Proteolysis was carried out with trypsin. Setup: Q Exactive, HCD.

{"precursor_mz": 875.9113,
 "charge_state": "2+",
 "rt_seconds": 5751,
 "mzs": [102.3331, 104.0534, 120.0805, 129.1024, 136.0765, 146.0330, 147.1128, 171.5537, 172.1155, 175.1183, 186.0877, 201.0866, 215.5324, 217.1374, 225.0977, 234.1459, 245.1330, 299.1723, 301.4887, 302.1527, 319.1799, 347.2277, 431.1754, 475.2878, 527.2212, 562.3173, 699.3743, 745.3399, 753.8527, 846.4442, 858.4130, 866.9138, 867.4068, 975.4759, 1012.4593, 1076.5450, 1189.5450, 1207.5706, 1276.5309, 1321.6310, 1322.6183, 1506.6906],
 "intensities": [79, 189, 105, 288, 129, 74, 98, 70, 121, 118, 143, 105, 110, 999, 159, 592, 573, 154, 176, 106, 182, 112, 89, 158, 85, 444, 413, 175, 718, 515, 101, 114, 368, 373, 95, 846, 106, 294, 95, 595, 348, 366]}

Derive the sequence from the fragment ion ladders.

The precursor appears at m/z 875.9113 with charge 2+; its neutral mass is 1749.808 Da.

From a start of water plus a proton (19.018), the y ions read from the C-terminal end:
y1 147.1128: +128.0950 = K
y2 234.1459: +87.0331 = S
y3 347.2277: +113.0818 = L/I
y4 475.2878: +128.0601 = Q
y5 562.3173: +87.0295 = S
y6 699.3743: +137.0570 = H
y7 846.4442: +147.0699 = F
y8 975.4759: +129.0317 = E
y10 1207.5706: +232.0947 = perhaps M + T (order unknown)
y11 1321.6310: +114.0604 = N
Last y ion to MH+: 429.18 = residues not identified by this step

b ladder (N-terminus first), start = proton (1.007):
b2 245.1330: +244.1257 = perhaps F + P, or L/I + M (order unknown)
b3 302.1527: +57.0197 = G
b(n) 1276.5309: +974.3782 = residues not identified by this step

From b 302.1527, y 1321.6310 and the neutral mass: 128.04 = Q

These steps get as far as [gap 244.1257]GQN[gap 232.0947]EFHSQLSK, leaving the gaps open. Any L could be I.

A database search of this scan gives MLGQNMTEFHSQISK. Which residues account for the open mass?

244.1257: ML, 244.125 by calculation
232.0947: MT, 232.088 by calculation
Peptide mass: 1749.818 Da (calculated).

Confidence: very likely
What each peak is: {"y1": 147.1128, "y2": 234.1459, "y3": 347.2277, "y4": 475.2878, "y5": 562.3173, "y6": 699.3743, "y7": 846.4442, "y8": 975.4759, "y9": 1076.5450, "y10": 1207.5706, "y11": 1321.6310, "y13": 1506.6906, "y13++": 753.8527, "b2": 245.1330, "b3": 302.1527, "b11": 1276.5309, "y1-H2O": 129.1024, "y10-H2O": 1189.5450, "y13-NH3++": 745.3399, "b5-NH3": 527.2212, "a2": 217.1374, "precursor-H2O++": 866.9138, "precursor-NH3++": 867.4068, "internal GQ": 186.0877, "internal HS": 225.0977, "internal LGQ": 299.1723, "imm(M)": 104.0534, "imm(F)": 120.0805}